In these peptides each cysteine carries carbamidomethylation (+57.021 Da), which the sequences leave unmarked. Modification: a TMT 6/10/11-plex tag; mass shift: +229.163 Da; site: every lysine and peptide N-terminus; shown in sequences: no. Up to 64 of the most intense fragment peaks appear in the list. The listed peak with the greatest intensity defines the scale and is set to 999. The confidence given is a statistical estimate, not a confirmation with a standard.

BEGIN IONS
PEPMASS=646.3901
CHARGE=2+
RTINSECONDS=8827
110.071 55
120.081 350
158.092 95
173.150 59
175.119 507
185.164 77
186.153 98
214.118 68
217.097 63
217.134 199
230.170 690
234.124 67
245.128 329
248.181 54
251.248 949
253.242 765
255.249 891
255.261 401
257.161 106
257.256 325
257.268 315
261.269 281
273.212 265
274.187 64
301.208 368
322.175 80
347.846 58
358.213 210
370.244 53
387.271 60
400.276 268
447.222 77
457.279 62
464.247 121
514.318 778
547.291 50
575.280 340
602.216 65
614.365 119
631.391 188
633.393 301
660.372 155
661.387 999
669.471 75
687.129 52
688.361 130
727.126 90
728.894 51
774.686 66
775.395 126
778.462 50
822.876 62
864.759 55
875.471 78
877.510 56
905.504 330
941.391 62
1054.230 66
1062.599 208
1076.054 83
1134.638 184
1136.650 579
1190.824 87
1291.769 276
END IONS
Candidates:
#1 AVNFPFLVR - confident
PTMs: only the fixed ones; Theoretical neutral mass: 1290.7651 Da; Mass error: +0.4 ppm; Share of listed intensity explained: 44%; Cleavages seen: 7 of 8; Precursor neutral mass: 1290.766 Da; Residues the ladder does not order: P5-F6
Explained peaks: 661.387 = b4, 514.318 = b3, 230.170 = tag ion, 175.119 = y1, 301.208 = b1, 120.081 = imm(F), 905.504 = b6, 633.393 = a4, 1291.769 = parent, 400.276 = b2, 273.212 = a1, 358.213 = PFL internal, 631.391 = y5, 614.365 = y5-NH3, 257.161 = y2-NH3, 158.092 = y1-NH3, 875.471 = y7-NH3, 274.187 = y2, 457.279 = PFLV internal, 387.271 = y3, 877.510 = a6, 370.244 = y3-NH3, 778.462 = y6

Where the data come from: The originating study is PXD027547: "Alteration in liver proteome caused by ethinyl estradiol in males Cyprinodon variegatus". Source organism: Cyprinodon variegatus. Experimental condition: run type: fraction series; material: liver; sex: male; TMT mix: 5 ethinyl estradiol 100 ng/L pools and 5 solvent control (DMSO) pools; time: 7 days exposure. The proteins had been digested by trypsin. MS used: LTQ Orbitrap Elite.